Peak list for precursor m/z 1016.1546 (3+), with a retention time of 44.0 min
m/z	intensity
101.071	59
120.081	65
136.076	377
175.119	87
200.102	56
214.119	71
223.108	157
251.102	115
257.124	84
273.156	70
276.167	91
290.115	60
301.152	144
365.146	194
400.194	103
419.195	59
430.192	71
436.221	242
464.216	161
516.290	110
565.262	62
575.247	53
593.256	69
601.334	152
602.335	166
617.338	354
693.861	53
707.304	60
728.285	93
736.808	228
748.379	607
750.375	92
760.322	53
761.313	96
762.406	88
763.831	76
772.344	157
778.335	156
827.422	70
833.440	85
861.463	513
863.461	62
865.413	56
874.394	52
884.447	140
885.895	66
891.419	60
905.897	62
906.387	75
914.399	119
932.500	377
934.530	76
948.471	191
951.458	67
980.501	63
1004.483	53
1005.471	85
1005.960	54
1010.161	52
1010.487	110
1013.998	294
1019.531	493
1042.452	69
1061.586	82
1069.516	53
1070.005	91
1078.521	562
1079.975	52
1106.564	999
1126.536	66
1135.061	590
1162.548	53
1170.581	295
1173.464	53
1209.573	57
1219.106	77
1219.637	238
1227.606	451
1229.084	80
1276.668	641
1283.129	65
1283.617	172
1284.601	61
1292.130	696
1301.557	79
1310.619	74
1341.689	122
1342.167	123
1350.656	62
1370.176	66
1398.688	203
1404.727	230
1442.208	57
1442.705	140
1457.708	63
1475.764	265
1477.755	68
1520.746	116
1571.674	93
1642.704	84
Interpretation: not identified
Observed mass: 3045.442 Da

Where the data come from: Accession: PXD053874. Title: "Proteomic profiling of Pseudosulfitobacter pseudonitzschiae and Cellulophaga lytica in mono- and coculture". The study's record names Cellulophaga lytica and Pseudosulfitobacter pseudonitzschiae. Experimental condition: material: cells from agar colonies; medium: RMAR agar (1.2% agar). Proteins were cut into peptides with trypsin. Measured on Orbitrap Exploris 480 (HCD).